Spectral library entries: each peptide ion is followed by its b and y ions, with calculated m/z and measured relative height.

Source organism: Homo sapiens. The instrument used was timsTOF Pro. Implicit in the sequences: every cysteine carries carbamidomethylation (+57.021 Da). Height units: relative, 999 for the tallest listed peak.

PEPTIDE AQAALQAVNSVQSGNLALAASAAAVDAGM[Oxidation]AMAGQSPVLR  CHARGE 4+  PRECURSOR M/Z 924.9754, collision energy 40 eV
271.140 837 b3
288.203 183 y2
342.177 436 b4
455.261 697 b5
484.324 640 y4
571.356 506 y5
583.320 443 b6
654.357 549 b7
699.415 957 y6
710.340 809 y14²⁺
753.425 605 b8
756.436 999 y7
795.392 746 y16²⁺
827.473 359 y8
867.468 331 b9
945.464 492 y20²⁺
954.500 281 b10
958.514 162 y9
1029.551 310 y10
1053.569 485 b11
1073.043 77 y23²⁺
1181.627 415 b12
1215.117 535 y26²⁺
1322.663 844 y28²⁺
1419.672 457 y14
1589.777 127 y16

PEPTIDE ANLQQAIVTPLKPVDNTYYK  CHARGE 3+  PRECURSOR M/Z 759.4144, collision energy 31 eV
299.171 647 b3
427.230 622 b4
473.239 534 y3
555.289 427 b5
564.290 251 y9²⁺
626.326 502 b6
669.359 452 y11²⁺
688.330 163 y5
739.410 327 b7
769.417 659 y13²⁺
825.959 867 y14²⁺
838.478 408 b8
861.477 698 y15²⁺
925.507 999 y16²⁺
989.536 182 y17²⁺
999.478 270 y8
1046.078 364 y18²⁺
1337.710 364 y11

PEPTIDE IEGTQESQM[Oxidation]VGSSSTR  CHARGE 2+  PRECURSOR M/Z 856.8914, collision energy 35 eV
276.167 692 y2
300.155 528 b3
401.203 980 b4
450.231 711 y4
529.262 663 b5
537.263 240 y5
594.284 922 y6
658.304 403 b6
693.353 605 y7
745.336 999 b7
840.388 836 y8
873.395 423 b8
968.447 451 y9
1055.479 701 y10
1119.499 432 b10
1184.521 442 y11